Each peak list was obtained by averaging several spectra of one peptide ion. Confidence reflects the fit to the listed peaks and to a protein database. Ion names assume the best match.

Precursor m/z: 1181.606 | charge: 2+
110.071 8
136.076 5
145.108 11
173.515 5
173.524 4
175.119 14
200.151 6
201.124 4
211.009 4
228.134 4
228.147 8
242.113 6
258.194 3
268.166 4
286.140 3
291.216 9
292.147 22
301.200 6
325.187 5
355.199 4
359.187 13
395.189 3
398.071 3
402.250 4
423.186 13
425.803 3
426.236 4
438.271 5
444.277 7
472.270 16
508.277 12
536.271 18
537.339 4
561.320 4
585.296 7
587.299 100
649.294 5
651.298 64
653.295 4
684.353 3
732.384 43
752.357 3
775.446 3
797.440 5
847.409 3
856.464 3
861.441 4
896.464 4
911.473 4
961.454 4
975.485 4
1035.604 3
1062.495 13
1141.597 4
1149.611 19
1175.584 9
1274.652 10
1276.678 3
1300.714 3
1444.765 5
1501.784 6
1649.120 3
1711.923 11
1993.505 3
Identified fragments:
- 175.12: y1+ +R
- 561.32: y4+ +C[Carbamidomethyl]IL
- 732.38: y6+ +GN
- 847.41: y7+ +D
- 961.45: y8+ +N
- 1062.50: y9+ +T
- 1175.58: y10+ +I
- 1274.65: y11+ +V
- 1444.77: y13+ +GI
- 1501.78: y14+ +G
- 1711.92: y16+ +PL
- 856.46: y16++
- 292.15: b1+ +[iTRAQ4plex]-M[Oxidation]
- 423.19: b2+ +M
- 536.27: b3+ +L
- 651.30: b4+ +D
- 861.44: b6+ +PL
- 975.49: b8+ +GG
- 1300.71: b11+ +IVI
- 359.19: b2-CH4SO+
- 472.27: b3-CH4SO+
- 587.30: b4-CH4SO+
- 684.35: b5-CH4SO+
- 797.44: b6-CH4SO+
- 911.47: b8-CH4SO+
- 395.19: a2+
- 508.28: a3+
- 1149.61: precursor-CH4SO++
- 228.13: int(LGG)
- 268.17: int(PLG)
- 325.19: int(PLGG)
- 438.27: int(PLGGI)
- 537.34: int(PLGGIV)
- 145.11: tag ion
Proposed peptide: [iTRAQ4plex]-M[Oxidation]MLDPLGGIVITNDGNC[Carbamidomethyl]ILR (fairly high, 95%)
Theoretical neutral mass: 2361.1976 Da

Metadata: Source species: Plasmodium falciparum. Fragmented by HCD.